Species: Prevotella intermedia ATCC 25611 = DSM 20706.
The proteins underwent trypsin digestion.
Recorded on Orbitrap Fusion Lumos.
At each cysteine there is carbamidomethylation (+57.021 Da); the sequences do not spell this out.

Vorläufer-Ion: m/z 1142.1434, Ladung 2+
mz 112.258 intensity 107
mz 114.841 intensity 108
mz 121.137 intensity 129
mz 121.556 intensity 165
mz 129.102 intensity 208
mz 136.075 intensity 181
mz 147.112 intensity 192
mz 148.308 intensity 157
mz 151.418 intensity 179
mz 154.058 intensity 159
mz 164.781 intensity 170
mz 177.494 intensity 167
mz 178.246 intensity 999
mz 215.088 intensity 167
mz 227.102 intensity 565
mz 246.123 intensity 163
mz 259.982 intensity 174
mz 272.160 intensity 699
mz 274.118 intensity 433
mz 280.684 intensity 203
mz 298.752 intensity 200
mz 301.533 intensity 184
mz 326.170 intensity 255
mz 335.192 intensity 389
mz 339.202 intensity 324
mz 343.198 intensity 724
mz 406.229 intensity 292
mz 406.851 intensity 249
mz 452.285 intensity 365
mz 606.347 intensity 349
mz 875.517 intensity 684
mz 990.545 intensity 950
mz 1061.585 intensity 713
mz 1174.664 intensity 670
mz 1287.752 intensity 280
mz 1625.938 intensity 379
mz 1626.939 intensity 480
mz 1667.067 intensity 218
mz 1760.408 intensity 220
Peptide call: TGLAVTDPLQIIAN(+0.98)GLVTVATSK
Assignment confidence: near certain
Competing matches: none
Modified residues: deamidation on N14 | Molecular formula: C101H175N25O34 | Theoretical neutral mass: 2282.2733 Da | Matched intensity: 60% | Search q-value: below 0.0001
Fragment matches: y1 +K 147.112, y3 +TS 335.192, y4 +A 406.229, y6 +TV 606.347, y9 +GLV 875.517, y10 +N(+0.98) 990.545, y11 +A 1061.585, y12 +I 1174.664, y13 +I 1287.752, y16 +PLQ 1625.938, b3 +TGL 272.160, b4 +A 343.198, y1-H2O 129.102, int(DPL) 326.170, int(PLQ) 339.202, int(PLQI) 452.285, y16 13C 1626.939